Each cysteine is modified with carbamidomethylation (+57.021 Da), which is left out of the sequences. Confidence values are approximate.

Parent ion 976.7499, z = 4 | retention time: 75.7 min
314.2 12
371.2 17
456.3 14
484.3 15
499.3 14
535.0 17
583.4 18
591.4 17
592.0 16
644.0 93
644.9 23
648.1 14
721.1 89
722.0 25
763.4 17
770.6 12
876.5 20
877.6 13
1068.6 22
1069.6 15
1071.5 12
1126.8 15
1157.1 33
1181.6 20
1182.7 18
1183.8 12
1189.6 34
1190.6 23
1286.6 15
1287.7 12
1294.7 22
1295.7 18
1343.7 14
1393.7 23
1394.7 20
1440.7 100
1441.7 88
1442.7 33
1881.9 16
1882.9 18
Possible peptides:
1. SRPSAPWTGQIIVTEEEPSEGIVPGPPTDLSVTEATR | 0.90
Molecular formula: C170H271N45O60 | Error: +4.3 ppm | Intensity explained: 78% | Bonds covered: 14 of 36 | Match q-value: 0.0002 | Neutral mass: 3902.970 Da
Peak labels:
314.2 12 ?
371.2 17 ?
456.3 14 ?
484.3 15 ?
499.3 14 b5
535.0 17 b10++
583.4 18 ?
591.4 17 b11++
592.0 16 ?
644.0 93 y12++
644.9 23 ?
648.1 14 b12++
721.1 89 y14++
722.0 25 ?
763.4 17 y7
770.6 12 y15++
876.5 20 y8
877.6 13 y8 13C
1068.6 22 b10
1069.6 15 b10 13C
1071.5 12 ?
1126.8 15 b21++
1157.1 33 ?
1181.6 20 b11
1182.7 18 b11 13C
1183.8 12 ?
1189.6 34 y11
1190.6 23 y11 13C
1286.6 15 y12
1287.7 12 y12 13C
1294.7 22 b12
1295.7 18 b12 13C
1343.7 14 y13
1393.7 23 b13
1394.7 20 b13 13C
1440.7 100 y14
1441.7 88 y14 13C
1442.7 33 ?
1881.9 16 b17
1882.9 18 b17 13C

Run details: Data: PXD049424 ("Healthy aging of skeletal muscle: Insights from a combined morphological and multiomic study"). Species: Homo sapiens. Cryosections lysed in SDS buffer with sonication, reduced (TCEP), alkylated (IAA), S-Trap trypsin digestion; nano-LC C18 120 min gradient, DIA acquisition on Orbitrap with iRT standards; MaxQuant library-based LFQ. The digesting enzyme was trypsin. Acquisition details: instrument Orbitrap Fusion Lumos, fragmentation HCD. Fragment masses are of low resolution, good to about 0.5 m/z.